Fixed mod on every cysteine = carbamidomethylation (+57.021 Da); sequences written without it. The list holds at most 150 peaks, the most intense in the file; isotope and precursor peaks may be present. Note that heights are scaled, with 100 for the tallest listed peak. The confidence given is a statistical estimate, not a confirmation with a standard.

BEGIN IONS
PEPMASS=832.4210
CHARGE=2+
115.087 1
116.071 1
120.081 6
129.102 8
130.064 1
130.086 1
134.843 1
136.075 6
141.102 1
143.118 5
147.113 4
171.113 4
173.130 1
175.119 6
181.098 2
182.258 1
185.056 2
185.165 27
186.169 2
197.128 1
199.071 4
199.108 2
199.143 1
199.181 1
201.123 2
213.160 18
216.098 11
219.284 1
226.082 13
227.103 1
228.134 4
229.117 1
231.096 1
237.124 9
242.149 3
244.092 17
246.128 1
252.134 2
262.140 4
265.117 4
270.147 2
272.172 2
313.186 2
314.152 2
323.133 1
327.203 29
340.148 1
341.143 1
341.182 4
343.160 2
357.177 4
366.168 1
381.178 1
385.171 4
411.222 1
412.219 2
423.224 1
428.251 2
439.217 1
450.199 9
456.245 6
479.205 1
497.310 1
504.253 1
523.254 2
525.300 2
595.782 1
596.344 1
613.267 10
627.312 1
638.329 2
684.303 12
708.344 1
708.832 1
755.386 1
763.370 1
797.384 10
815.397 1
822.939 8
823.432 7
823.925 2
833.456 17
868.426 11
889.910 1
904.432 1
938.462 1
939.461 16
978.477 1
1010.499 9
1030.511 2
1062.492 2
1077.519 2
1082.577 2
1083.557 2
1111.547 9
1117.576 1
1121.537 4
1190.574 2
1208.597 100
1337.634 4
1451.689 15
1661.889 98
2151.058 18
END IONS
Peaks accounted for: y1 = 147.113; y2 = 262.140; y4 = 450.199; y5 = 613.267; y6 = 684.303; y7 = 797.384; y8 = 868.426; y9 = 939.461; y10 = 1010.499; y11 = 1111.547; y12 = 1208.597; y13 = 1337.634; y14 = 1451.689; b2 = 213.160; b3 = 327.203; b4 = 456.245; y1-H2O = 129.102; y1-NH3 = 130.086; b4-NH3 = 439.217; a2 = 185.165; a4 = 428.251; int(PT-CO) = 171.113; int(PT-H2O) = 181.098; int(PT) = 199.108; int(NE-CO) = 216.098; int(NE-H2O) = 226.082; int(EP) = 227.103; int(IN) = 228.134; int(NE) = 244.092; int(PTA-H2O) = 252.134; int(PTA) = 270.147; int(NEP-H2O) = 323.133; int(NEP) = 341.143; int(PTAA) = 341.182; int(INE) = 357.177; int(PTAAA) = 412.219; int(PTAAAL) = 525.300; imm Y = 136.075; a2 iso1 = 186.169
Candidate: VINEPTAAALAYGMDK
Match confidence: 0.99
Formula: C73H118N18O24S
Monoisotopic mass: 1662.8287 Da
Precursor mass error: -0.8 ppm
Intensity explained: 60%
Bond coverage: 13 of 15
Protein: Stress-70 protein, mitochondrial (NEMVEDRAFT_v1g86017, A7RLN7)
Species: Nematostella vectensis
Precursor neutral mass: 1662.827 Da
Order not fixed by the main ion series: V1-I2, G13-M14

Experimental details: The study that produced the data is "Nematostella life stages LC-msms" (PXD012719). Species of origin: Nematostella vectensis. Protein digestion was performed with trypsin. The instrument was Q Exactive. Charge deconvolution was applied to those fragments whose charge was readable.